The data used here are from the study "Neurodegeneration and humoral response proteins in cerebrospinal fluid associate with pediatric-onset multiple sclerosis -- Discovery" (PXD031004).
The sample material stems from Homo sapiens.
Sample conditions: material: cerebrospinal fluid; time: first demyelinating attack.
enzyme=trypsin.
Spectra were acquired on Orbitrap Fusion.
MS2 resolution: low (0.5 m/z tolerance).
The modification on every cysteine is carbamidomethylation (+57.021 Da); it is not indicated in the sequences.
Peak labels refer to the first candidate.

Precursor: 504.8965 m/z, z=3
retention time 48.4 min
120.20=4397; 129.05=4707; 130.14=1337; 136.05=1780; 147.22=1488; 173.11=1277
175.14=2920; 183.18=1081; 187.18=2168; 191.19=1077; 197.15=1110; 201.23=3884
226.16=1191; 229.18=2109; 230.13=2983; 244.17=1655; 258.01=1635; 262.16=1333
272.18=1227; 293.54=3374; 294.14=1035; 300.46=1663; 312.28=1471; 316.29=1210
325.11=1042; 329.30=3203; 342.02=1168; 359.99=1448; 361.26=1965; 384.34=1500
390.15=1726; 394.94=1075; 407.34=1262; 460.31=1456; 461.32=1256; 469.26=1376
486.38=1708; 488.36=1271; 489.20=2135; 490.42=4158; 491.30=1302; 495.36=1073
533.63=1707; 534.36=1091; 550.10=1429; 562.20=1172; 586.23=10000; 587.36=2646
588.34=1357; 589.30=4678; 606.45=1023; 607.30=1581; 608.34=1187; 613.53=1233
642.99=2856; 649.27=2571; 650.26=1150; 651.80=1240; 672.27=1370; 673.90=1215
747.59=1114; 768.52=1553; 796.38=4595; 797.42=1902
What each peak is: 120.20 immonium F; 136.05 immonium Y; 175.14 y1+; 197.15 b2-H2O+; 329.30 y3+; 469.26 b4-NH3+; 489.20 y4+; 586.23 y5+; 587.36 y5+ isotope; 649.27 b5+; 650.26 b5+ isotope; 796.38 b6+; 797.42 b6+ isotope
Sequences that fit:
#1 DVRDYFMPCPGR (prob. 0.90)
#2 EGGAHAEDCGTAPLK (prob. 0.05)
The fragments do not clearly separate these candidates.
Chemical formula: C65H97N19O19S2
Precursor mass error: +1.8 ppm
Intensity explained: 31%
Cleavages seen: 6 of 11
Observed mass: 1511.668 Da
Order taken from the database: D1-Y5, P10-G11